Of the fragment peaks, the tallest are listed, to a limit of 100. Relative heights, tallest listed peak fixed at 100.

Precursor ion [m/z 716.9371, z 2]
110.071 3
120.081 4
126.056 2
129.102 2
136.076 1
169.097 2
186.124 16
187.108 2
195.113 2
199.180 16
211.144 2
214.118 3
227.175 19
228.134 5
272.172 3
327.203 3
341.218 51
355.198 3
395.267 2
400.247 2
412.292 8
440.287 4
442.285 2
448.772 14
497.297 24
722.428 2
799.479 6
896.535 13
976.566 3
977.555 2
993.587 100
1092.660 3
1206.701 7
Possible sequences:
* LINVPPPFLGLPR - 99%
Modified residues: none | Calculated mass: 1431.8602 Da | Mass error: -0.4 ppm | Matched intensity: 93% | Cleavages seen: 6 of 12 | Protein match: Valine--tRNA ligase (VARS1, P26640) | Location: 621-633 | Species: Homo sapiens | Order not fixed by the main ion series: P7-L11, P12-R13
Fragment ions: {"272.172": "y2", "799.479": "y7", "400.247": "y7(2+)", "896.535": "y8", "448.772": "y8(2+)", "993.587": "y9", "497.297": "y9(2+)", "1092.660": "y10", "1206.701": "y11", "227.175": "b2", "341.218": "b3", "440.287": "b4", "976.566": "y9-NH3", "199.180": "a2", "412.292": "a4", "186.124": "internal-NV-CO", "195.113": "internal-PP", "211.144": "internal-LP", "214.118": "internal-NV", "228.134": "internal-IN", "327.203": "internal-INV", "120.081": "imm. F"}

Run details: Source organism: Homo sapiens. The sample: run type: fraction series; strain: Hep3B; material: cells; health: hepatocellular carcinoma; method: Q Exactive, data-dependent LC-MS/MS; fraction: fraction 22. The data were collected using HCD fragmentation.